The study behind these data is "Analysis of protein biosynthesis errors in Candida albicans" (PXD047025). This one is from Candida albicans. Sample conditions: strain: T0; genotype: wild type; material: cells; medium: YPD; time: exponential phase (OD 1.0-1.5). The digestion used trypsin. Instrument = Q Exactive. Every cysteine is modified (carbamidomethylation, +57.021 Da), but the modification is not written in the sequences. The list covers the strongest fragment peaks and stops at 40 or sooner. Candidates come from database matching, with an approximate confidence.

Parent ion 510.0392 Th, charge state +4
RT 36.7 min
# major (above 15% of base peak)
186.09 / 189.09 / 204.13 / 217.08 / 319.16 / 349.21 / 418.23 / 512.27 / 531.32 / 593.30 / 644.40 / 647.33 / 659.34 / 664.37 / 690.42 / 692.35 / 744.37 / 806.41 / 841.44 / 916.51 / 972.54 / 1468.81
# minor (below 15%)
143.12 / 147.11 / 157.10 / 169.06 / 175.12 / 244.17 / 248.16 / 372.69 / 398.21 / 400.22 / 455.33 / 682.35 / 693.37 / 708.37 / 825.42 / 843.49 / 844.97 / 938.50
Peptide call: GVGQVKPGDKVEAQLLVN[+0.9840]GK (confident)
Modifications: deamidation on N18
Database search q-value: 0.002
Protein match: oxaloacetate tautomerase (CAALFM_C114320CA, A0A1D8PFV6)
Observed mass: 2036.128 Da
Identified fragments: 319.16 y3 | 204.13 y2 | 1468.81 y14 | 418.23 y4 | 531.32 y5 | 972.54 y9 | 644.40 y6 | 157.10 b2 | 398.21 int(KPGD) | 147.11 y1 | 843.49 y8 | 400.22 y4-H2O